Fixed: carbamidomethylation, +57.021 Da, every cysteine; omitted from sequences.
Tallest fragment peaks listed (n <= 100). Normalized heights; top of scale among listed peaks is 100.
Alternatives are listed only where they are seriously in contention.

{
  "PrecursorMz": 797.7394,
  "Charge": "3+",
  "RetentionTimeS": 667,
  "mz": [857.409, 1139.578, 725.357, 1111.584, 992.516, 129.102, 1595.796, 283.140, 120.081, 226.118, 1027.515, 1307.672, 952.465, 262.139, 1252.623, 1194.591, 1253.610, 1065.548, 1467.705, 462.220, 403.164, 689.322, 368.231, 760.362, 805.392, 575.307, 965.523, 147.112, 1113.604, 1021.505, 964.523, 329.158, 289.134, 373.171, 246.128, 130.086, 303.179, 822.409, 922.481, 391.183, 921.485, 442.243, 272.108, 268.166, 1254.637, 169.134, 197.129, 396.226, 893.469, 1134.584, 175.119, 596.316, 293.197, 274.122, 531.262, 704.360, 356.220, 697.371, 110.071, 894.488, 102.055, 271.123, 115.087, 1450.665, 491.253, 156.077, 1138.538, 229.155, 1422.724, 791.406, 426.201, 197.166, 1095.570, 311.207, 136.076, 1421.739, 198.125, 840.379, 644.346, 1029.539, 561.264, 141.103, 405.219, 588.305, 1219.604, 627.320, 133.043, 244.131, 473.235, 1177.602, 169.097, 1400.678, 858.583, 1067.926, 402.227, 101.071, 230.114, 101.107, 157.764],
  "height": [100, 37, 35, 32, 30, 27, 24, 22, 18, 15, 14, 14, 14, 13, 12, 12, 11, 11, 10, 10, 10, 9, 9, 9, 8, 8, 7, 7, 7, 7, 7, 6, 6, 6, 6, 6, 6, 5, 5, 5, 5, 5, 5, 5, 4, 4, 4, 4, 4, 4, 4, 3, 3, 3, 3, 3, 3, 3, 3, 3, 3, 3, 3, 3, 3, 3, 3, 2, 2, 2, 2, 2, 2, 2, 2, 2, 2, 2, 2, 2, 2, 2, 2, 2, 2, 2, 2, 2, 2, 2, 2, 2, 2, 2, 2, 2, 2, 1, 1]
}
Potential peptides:
  RGDLPGEPVAFPQGLPAGAEEQR, high
Modifications: none
Elemental formula: C104H163N31O34
Theoretical neutral mass: 2390.1979 Da
Precursor mass error: -0.6 ppm
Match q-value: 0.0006
Measured neutral mass: 2390.196 Da
Peak annotations:
101.071 Imm-Q
102.055 Imm-E
120.081 Imm-F
141.103 internal-PA-CO
156.077 b3-H2O 2+
169.097 internal-PA
169.134 internal-PV-CO
175.119 y1
197.129 internal-PV
198.125 internal-PQ-CO
226.118 internal-PQ
268.166 internal-LPG
283.140 internal-PQG
303.179 y2
329.158 b3
396.226 internal-PQGL
426.201 internal-PAGAE
442.243 b4
561.264 y4
596.316 b6
689.322 y6
725.357 b7
760.362 y7
805.392 b8-NH3
822.409 b8
840.379 y8-NH3
857.409 y8
921.485 b9
922.481 b9 isotope
964.523 a10
965.523 a10 isotope
992.516 b10
1027.515 y10
1111.584 a11
1138.538 y11-NH3
1139.578 b11
1219.604 b12-NH3
1252.623 y12
1421.739 b14

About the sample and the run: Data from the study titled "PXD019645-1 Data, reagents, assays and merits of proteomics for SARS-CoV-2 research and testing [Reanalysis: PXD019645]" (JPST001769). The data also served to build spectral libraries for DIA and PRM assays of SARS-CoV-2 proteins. Protein digestion was performed with trypsin. Instrument: Orbitrap Fusion Lumos.